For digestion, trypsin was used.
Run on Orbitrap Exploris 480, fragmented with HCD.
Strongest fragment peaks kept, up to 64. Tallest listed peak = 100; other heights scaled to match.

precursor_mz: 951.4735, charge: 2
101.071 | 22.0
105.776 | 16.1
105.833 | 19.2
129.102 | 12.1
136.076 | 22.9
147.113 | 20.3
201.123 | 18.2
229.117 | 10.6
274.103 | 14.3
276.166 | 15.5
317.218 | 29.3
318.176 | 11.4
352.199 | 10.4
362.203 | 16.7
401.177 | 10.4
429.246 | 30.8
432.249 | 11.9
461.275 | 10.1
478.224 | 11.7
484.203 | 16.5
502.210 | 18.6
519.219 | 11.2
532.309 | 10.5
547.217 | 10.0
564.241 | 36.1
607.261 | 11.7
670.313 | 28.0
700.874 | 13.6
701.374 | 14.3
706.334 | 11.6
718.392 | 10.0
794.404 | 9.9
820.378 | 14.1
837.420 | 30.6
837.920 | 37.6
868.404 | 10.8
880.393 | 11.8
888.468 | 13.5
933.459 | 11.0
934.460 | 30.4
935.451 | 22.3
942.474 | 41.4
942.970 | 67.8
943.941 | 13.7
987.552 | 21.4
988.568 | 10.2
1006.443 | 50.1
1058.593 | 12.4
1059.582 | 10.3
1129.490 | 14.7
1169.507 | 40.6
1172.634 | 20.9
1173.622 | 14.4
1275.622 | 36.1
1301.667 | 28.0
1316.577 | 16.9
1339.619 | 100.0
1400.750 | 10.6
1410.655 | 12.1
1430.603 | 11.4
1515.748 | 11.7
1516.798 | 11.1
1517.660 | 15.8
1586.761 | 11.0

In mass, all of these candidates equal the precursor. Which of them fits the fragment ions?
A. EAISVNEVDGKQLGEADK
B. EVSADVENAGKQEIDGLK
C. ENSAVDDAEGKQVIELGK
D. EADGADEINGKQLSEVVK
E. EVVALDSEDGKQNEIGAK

Which one? B, EVSADVENAGKQEIDGLK.

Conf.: 99%
Labelled peaks: [(147.113, "y1"), (317.218, "y3"), (432.249, "y4"), (987.552, "y9"), (1058.593, "y10"), (1172.634, "y11"), (1301.667, "y12"), (1400.750, "y13"), (700.874, "y13++"), (1515.748, "y14"), (837.420, "y16++"), (229.117, "b2"), (502.210, "b5"), (129.102, "y1-H2O"), (484.203, "b5-H2O"), (1339.619, "b13-H2O"), (670.313, "b13-H2O++"), (201.123, "a2"), (942.474, "precursor-H2O++"), (942.970, "precursor-NH3++"), (274.103, "internal SAD"), (101.071, "imm Q"), (701.374, "y13++ M+1"), (837.920, "y16++ M+1")]
Probable co-eluting peptide: AGVGTSNFYGENVESDTR, 2+, precursor 951.93. Ions: y2 276.166, y4 478.224, y6 706.334, y7 820.378, y9 1006.443, y10 1169.507, y11 1316.577, y13 1517.660